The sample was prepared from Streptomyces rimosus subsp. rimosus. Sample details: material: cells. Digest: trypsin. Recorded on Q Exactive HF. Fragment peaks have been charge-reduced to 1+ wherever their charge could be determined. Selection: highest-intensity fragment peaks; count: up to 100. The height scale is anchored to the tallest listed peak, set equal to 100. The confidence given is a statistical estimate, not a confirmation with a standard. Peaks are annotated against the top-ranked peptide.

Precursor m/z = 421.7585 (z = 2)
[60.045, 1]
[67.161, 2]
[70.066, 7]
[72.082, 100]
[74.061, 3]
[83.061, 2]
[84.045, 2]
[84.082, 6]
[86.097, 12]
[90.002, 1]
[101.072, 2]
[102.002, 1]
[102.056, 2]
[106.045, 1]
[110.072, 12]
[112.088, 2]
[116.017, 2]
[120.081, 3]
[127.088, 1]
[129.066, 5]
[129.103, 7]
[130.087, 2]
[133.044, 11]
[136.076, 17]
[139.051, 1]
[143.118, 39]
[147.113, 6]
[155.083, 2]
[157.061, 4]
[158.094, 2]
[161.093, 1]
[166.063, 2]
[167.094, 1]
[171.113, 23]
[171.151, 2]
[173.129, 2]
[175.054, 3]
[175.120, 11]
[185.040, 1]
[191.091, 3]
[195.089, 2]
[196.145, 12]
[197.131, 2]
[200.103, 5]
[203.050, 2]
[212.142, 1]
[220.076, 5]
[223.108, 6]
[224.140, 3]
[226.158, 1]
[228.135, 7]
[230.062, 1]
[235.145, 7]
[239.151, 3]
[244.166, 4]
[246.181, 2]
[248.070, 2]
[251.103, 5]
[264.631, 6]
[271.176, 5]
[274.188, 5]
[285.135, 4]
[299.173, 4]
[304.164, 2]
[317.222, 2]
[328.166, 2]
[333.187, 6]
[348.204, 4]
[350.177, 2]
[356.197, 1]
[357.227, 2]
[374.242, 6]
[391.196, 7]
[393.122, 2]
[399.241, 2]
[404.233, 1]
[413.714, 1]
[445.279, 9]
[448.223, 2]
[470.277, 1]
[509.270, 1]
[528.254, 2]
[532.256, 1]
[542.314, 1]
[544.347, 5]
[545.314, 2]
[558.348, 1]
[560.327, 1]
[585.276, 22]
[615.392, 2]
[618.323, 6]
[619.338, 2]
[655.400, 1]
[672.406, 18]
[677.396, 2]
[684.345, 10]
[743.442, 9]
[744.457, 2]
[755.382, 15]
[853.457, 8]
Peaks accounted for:
147.113 → y1
246.181 → y2
317.222 → y3
374.242 → y4
445.279 → y5
544.347 → y6
672.406 → y8
743.442 → y9
171.113 → b2
228.135 → b3
299.173 → b4
129.103 → y1-H2O
130.087 → y1-NH3
143.118 → a2
271.176 → a4
101.072 → internal AG-CO
129.066 → internal AG
200.103 → internal AGA
72.082 → imm. V
84.082 → imm. K-NH3
Top hit: VAGAVAGAVK (near certain, 99%)
Modifications: none
Calculated mass: 841.5022 Da
Error: +0.3 ppm
Intensity explained: 46%
Bond coverage: 9 of 9
Protein's organism: Streptomyces rimosus
Order not shown by the fragments: none